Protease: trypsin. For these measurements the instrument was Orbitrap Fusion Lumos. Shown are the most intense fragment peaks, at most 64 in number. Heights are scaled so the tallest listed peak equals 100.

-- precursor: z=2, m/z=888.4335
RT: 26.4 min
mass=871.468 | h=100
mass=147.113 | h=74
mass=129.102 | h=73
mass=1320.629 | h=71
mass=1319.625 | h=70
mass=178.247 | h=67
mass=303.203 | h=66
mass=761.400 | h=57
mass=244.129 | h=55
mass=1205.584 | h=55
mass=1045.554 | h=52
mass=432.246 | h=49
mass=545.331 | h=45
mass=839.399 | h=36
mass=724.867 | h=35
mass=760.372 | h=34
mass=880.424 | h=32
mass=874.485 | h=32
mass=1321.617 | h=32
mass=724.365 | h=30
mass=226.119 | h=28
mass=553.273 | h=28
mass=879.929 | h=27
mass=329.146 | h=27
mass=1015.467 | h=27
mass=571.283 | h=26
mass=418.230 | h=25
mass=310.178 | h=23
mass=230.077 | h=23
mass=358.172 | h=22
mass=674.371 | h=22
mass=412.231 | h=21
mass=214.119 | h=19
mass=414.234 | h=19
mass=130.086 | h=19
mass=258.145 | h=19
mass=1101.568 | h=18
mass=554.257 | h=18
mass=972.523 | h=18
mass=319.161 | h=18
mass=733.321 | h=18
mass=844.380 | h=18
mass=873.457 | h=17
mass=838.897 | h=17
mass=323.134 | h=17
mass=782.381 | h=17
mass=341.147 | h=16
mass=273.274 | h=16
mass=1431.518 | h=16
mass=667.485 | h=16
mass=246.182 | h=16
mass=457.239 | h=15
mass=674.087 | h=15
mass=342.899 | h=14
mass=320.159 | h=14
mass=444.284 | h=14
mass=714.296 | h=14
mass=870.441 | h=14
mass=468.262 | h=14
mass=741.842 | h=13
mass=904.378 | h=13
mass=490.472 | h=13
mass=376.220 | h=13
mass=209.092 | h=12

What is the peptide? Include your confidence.
VNDKNC[+57.0215]GNLSEIEGVK (99%)

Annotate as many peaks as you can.
129.10 y1-H2O | 130.09 y1-NH3 | 147.11 y1 | 214.12 b2 | 230.08 int ND | 244.13 int DK | 246.18 y2 | 303.20 y3 | 329.15 b3 | 358.17 int NDK | 414.23 y4-H2O | 432.25 y4 | 457.24 b4 | 545.33 y5 | 553.27 b5-H2O | 554.26 b5-NH3 | 571.28 b5 | 674.37 y6 | 724.37 y13²⁺ | 724.87 y13²⁺ iso1 | 761.40 y7 | 838.90 y15²⁺ | 874.49 y8 | 879.93 precursor-NH3²⁺ | 880.42 precursor-NH3²⁺ iso1 | 1015.47 b9 | 1045.55 y10 | 1205.58 y11 | 1319.63 y12 | 1320.63 y12 iso1

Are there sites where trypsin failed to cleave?
1 missed, following K4.

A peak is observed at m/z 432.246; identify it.
Ion: y4. m/z: 432.246. Corresponds to the last 4 residues (EGVK), charge 1+.